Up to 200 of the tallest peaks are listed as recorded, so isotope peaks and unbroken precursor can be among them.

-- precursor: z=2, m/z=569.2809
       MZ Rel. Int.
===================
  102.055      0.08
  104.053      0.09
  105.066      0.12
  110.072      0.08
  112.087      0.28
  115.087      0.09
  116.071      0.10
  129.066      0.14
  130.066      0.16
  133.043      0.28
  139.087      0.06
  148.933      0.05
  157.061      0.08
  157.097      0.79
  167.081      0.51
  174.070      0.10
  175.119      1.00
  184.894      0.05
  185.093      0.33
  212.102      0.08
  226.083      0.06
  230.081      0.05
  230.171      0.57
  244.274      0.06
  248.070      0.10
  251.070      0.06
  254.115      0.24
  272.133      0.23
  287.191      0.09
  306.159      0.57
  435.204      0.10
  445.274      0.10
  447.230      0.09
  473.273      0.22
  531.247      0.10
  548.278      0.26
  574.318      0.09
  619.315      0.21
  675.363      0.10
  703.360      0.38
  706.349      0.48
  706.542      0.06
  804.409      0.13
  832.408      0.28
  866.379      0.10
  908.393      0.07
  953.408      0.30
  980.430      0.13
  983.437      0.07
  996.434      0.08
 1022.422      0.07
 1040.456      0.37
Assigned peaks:
| m/z | ion |
|---|---|
| 102.055 | immonium E |
| 104.053 | immonium M |
| 112.087 | immonium R-NH3 |
| 175.119 | y(1) |
| 230.171 | cleaved tag |
| 287.191 | b(1) |
| 306.159 | y(2) |
| 435.204 | y(3) |
| 445.274 | a(2) |
| 473.273 | b(2) |
| 574.318 | b(3) |
| 675.363 | a(4) |
| 703.360 | b(4) |
| 804.409 | a(5) |
| 832.408 | b(5) |
Sequences that fit: {"[TMT6plex]-GWTEEMR": "confident, 99%"}
Modifications: a TMT 6/10/11-plex tag on the N-terminus | Formula: C46[13C]4H77N12[15N]O15S | Calculated monoisotopic mass: 1136.5487 Da | Precursor mass error: -1.3 ppm | Species: Homo sapiens | Specificity: one end was not made by the enzyme

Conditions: Sampled organism(s): Homo sapiens. Experimental condition: material: lysate mix of HEK293, K-562, HepG2 cells and placenta; method: kinobeads pull-down, TMT labelled. Digested with trypsin.